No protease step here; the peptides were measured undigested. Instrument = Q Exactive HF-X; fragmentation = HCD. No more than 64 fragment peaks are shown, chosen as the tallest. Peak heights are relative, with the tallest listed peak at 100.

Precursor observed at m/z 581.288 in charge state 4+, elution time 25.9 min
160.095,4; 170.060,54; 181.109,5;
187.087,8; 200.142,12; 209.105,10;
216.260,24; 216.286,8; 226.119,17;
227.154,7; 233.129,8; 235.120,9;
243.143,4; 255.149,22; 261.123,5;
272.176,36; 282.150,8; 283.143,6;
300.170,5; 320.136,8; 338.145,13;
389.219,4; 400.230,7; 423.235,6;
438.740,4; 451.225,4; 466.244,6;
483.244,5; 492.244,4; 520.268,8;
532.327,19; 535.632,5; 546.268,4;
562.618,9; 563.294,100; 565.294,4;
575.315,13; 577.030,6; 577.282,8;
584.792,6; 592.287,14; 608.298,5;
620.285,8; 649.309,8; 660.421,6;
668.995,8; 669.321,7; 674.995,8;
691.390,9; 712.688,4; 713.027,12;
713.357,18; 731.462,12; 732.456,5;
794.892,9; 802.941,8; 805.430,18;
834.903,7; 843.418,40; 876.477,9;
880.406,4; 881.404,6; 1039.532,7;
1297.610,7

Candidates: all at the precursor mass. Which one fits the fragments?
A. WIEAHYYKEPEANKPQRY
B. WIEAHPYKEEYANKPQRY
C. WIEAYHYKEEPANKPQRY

B.

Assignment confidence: confident, 99%
Ions assigned: internal AH-CO 181.11 | internal AH 209.11 | internal PQ 226.12 | internal PY-CO 233.13 | internal HP 235.12 | internal NK 243.14 | internal PY 261.12 | a2 272.18 | y4++ 282.15 | b2 300.17 | internal EAH-H2O 320.14 | internal EAH 338.15 | internal PYK 389.22 | y7++ 438.74 | y3 466.24 | y8++ 520.27 | y4-NH3 546.27 | y13+++ 562.62 | y4 563.29 | p-NH3++++ 577.03 | p-NH3++++ M+1 577.28 | y9++ 584.79 | y14+++ 608.30 | y10++ 649.31 | y16+++ 675.00 | y5 691.39 | y17+++ 712.69 | y11++ 713.36 | y12++ 794.89 | y6 805.43 | y13-NH3++ 834.90 | y13++ 843.42 | y7 876.48 | y8 1039.53 | y10 1297.61